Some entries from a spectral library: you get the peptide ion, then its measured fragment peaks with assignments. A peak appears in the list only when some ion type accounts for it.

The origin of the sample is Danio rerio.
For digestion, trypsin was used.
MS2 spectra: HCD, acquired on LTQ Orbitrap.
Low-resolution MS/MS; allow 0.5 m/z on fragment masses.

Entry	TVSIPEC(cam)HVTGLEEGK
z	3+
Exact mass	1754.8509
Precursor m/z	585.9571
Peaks
m_z=129.11, intensity=8.0, id=y1-H2O
m_z=147.20, intensity=5.0, id=y1
m_z=173.11, intensity=70.1, id=a2
m_z=187.17, intensity=5.3, id=y2-NH3
m_z=201.13, intensity=19.8, id=b2
m_z=204.14, intensity=7.3, id=y2
m_z=270.16, intensity=8.4, id=b3-H2O
m_z=288.19, intensity=5.9, id=b3
m_z=333.20, intensity=3.5, id=y3
m_z=383.25, intensity=2.7, id=b4-H2O
m_z=565.41, intensity=7.0, id=y10++
m_z=632.39, intensity=4.2, id=y6
m_z=678.47, intensity=100.0, id=y12++
m_z=733.34, intensity=9.5, id=y7
m_z=778.56, intensity=16.6, id=y14++
m_z=832.46, intensity=4.2, id=y8
m_z=833.45, intensity=2.4, id=y8 iso1
m_z=969.42, intensity=4.7, id=y9
m_z=970.53, intensity=3.0, id=y9 iso1
m_z=1023.38, intensity=2.5, id=b9
m_z=1024.51, intensity=1.5, id=b9 iso1
m_z=1129.53, intensity=4.9, id=y10
m_z=1130.46, intensity=2.3, id=y10 iso1
m_z=1258.50, intensity=1.8, id=y11
m_z=1259.40, intensity=1.1, id=y11 iso1
m_z=1355.55, intensity=7.9, id=y12
m_z=1356.71, intensity=5.7, id=y12 iso1
Reliability: 99%

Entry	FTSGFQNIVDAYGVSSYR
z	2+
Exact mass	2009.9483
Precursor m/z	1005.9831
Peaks
m_z=136.20, intensity=24.1, id=immonium Y
m_z=175.08, intensity=8.5, id=y1
m_z=231.15, intensity=16.4, id=b2-H2O
m_z=512.31, intensity=38.4, id=y4
m_z=523.22, intensity=17.0, id=b5-NH3
m_z=668.28, intensity=50.2, id=y6 or b6
m_z=831.39, intensity=28.0, id=y7
m_z=902.48, intensity=37.4, id=y8
m_z=1017.43, intensity=82.4, id=y9
m_z=1018.41, intensity=47.3, id=y9 iso1
m_z=1116.48, intensity=100.0, id=y10
m_z=1229.63, intensity=38.0, id=y11
m_z=1343.60, intensity=38.6, id=y12
m_z=1344.67, intensity=40.6, id=y12 iso1
m_z=1471.64, intensity=37.4, id=y13
m_z=1472.65, intensity=12.6, id=y13 iso1
m_z=1618.70, intensity=2.4, id=y14
Reliability: 99%